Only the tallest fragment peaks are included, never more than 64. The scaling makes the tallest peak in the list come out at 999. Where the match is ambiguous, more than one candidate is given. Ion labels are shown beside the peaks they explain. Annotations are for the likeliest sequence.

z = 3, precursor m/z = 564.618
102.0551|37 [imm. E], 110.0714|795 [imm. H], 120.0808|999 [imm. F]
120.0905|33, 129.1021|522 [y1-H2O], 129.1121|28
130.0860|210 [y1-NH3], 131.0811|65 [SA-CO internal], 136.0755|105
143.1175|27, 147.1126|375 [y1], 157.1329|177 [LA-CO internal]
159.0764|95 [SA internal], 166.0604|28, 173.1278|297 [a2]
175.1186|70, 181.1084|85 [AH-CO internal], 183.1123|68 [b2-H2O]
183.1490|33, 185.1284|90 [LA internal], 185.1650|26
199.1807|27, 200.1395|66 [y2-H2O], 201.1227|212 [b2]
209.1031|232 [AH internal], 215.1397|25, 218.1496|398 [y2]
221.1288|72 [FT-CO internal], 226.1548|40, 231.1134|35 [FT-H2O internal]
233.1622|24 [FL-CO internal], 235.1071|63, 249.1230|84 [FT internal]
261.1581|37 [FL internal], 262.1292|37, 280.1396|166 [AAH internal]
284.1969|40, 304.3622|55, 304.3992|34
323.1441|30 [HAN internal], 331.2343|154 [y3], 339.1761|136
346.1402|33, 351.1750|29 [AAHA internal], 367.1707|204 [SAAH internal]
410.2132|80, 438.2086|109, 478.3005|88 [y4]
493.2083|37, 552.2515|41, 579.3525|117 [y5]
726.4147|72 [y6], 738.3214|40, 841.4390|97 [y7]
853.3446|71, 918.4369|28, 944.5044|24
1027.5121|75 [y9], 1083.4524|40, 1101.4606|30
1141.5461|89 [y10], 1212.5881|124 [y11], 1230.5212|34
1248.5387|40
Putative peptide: ISAAHANGEDFTFLAK
Reliability: very strong, 99%
Calculated monoisotopic mass: 1690.8315 Da
Matched intensity: 81%
Backbone bonds with an ion: 11 of 15
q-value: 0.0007
From protein: Phosphoribosyl-AMP cyclohydrolase (PCOR1329_LOCUS24977, A0ABN9RYV1)
Position in protein: 141-156
Observed mass: 1690.832 Da
Residues the ladder does not order: I1-S2, A3-H5, G8-E9

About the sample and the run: Sample: Prorocentrum donghaiense. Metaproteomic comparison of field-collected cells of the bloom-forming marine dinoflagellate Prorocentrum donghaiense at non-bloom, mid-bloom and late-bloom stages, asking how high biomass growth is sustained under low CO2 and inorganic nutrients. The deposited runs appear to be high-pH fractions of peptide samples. Sample conditions: material: cells (field phytoplankton); setting: coastal sea, dinoflagellate bloom area; extract: tryptic peptides, high-pH reversed-phase fraction. The digestion used trypsin. Measured on Q Exactive HF (HCD).